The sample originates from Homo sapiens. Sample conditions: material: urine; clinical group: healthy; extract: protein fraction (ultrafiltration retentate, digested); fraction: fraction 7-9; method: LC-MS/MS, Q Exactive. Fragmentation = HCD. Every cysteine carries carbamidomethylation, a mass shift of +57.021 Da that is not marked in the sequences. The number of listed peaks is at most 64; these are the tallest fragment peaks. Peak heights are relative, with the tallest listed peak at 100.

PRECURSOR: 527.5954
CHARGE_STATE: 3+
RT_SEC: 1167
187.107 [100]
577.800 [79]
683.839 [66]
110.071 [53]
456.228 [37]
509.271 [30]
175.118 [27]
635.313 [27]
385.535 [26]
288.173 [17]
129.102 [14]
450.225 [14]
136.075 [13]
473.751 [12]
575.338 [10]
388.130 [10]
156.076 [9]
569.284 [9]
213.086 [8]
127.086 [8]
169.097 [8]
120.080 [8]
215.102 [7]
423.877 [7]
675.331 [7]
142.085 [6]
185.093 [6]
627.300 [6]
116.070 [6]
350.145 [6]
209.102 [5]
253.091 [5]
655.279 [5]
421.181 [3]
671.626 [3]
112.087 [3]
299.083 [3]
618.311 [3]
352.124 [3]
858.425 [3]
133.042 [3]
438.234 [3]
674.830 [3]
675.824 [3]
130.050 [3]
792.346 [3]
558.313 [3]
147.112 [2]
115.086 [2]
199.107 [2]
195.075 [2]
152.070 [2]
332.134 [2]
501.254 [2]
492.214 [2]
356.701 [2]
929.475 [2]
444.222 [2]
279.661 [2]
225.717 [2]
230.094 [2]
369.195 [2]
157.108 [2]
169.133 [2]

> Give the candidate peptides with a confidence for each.
DVPDHAAYHPFRR
How sure: almost certain

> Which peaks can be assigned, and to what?
a2 (187.11) | y9++ (577.80) | y11++ (683.84) | H immonium (110.07) | y11+++ (456.23) | y8++ (509.27) | y1 (175.12) | y10++ (635.31) | y4++ (288.17) | Y immonium (136.08) | y7++ (473.75) | y4 (575.34) | y9-NH3++ (569.28) | PD internal (213.09) | F immonium (120.08) | b2 (215.10) | y10+++ (423.88) | y11-NH3++ (675.33) | PD-CO internal (185.09) | PDH internal (350.15) | HA internal (209.10) | DH internal (253.09) | PDHAAY internal (655.28) | PDHA internal (421.18) | R-NH3 immonium (112.09) | y6++ (438.23) | y11-H2O++ (674.83) | y4-NH3 (558.31) | y5++ (356.70) | y7-NH3 (929.48) | y4-NH3++ (279.66) | y1-H2O (157.11)